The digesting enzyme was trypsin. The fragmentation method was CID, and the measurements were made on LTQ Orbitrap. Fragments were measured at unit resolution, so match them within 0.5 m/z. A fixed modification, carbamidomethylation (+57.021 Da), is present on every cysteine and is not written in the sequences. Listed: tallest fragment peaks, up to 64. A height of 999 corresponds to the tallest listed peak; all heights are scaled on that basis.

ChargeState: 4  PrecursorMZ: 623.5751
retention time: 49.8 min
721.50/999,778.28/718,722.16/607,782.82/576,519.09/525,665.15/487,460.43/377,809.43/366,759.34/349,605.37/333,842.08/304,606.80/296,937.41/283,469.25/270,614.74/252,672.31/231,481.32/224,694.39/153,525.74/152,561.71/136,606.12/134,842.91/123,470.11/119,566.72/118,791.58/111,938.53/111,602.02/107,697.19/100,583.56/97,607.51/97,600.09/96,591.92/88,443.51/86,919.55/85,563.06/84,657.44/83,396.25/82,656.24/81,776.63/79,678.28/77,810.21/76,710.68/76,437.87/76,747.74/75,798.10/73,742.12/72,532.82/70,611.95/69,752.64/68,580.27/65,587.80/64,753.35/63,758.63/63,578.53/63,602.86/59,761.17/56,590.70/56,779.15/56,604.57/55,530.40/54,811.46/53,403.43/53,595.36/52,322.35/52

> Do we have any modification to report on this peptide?
Yes. To report: oxidation on M17.

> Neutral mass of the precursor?
A neutral mass of 2490.271 Da follows from (m/z − 1.00728) × 4.

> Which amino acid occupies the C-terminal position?
The residue is lysine (K).

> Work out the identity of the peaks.
403.43 = y4, 460.43 = y5, 469.25 = y9++, 519.09 = b13+++, 532.82 = b9++, 583.56 = b10++, 665.15 = b11++, 694.39 = y7, 721.50 = b12++, 778.28 = b13++, 782.82 = b21+++, 809.43 = y8, 842.08 = b14++, 937.41 = y9, 938.53 = y9 iso1

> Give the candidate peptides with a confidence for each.
HIPFRNSVLTYLLQDSM[+15.9949]GGQAK
Posterior probability: 99%

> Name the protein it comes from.
Kinesin-like protein (Tb10.61.1750, Q388B7), residues 760 to 781.

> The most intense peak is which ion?
m/z 721.50 is b12++: the first 12 residues (HIPFRNSVLTYL), charge 2+.

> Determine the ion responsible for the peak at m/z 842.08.
m/z 842.08 is identified as b14++, representing the first 14 residues (HIPFRNSVLTYLLQ), charge 2+.

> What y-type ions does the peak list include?
y4, y5, y7, y8 and y9.